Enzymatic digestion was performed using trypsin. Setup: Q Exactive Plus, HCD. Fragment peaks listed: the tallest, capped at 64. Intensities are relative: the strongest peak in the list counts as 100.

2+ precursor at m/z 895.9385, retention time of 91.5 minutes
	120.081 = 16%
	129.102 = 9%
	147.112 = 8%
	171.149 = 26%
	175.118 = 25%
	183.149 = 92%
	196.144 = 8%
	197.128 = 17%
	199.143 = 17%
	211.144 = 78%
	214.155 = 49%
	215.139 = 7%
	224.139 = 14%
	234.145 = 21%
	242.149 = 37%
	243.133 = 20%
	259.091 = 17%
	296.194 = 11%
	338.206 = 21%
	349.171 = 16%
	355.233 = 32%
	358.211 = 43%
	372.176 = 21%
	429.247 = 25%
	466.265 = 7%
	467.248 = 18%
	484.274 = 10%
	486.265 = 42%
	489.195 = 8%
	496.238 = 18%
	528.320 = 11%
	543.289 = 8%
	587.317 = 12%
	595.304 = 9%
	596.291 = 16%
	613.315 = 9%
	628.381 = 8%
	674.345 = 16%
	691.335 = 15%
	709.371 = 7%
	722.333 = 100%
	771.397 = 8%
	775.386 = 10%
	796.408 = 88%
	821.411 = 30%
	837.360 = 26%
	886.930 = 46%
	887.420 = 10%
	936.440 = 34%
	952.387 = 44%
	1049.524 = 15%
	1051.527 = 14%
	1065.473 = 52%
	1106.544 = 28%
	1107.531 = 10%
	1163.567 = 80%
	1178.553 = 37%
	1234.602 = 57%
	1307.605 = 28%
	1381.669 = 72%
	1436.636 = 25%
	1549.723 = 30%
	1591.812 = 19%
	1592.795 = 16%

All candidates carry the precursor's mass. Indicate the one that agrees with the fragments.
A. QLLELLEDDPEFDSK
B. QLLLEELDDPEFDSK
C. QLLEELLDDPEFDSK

Choice C, QLLEELLDDPEFDSK. Matching b and y ions: 13 for A, 12 for B and 16 for C.

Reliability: secure, 99%
Fragment assignments: y1 at 147.112, y2 at 234.145, y3 at 349.171, y4 at 496.238, y6 at 722.333, y7 at 837.360, y8 at 952.387, y9 at 1065.473, y10 at 1178.553, y11 at 1307.605, y12 at 1436.636, y13 at 1549.723, b2 at 242.149, b3 at 355.233, b4 at 484.274, b5 at 613.315, y1-H2O at 129.102, b2-H2O at 224.139, b3-NH3 at 338.206, b4-H2O at 466.265, b4-NH3 at 467.248, b5-H2O at 595.304, b5-NH3 at 596.291, b6-NH3 at 709.371, b9-H2O at 1051.527, a2 at 214.155, precursor-H2O++ at 886.930, precursor-NH3++ at 887.420, int(LE-CO) at 215.139, int(LE) at 243.133, int(EE) at 259.091, int(LEE) at 372.176, int(DPEF) at 489.195, immonium F at 120.081
Likely co-fragmented peptide: VVPIFAGGLDFSTPVDR/2 at m/z 895.48, with y1 at 175.118, b2 at 199.143, b3 at 296.194, y4 at 486.265, y5 at 587.317, y6 at 674.345, y7 at 821.411, y8 at 936.440, y9 at 1049.524, y10 at 1106.544, y11 at 1163.567, y12 at 1234.602, y13 at 1381.669, y15 at 1591.812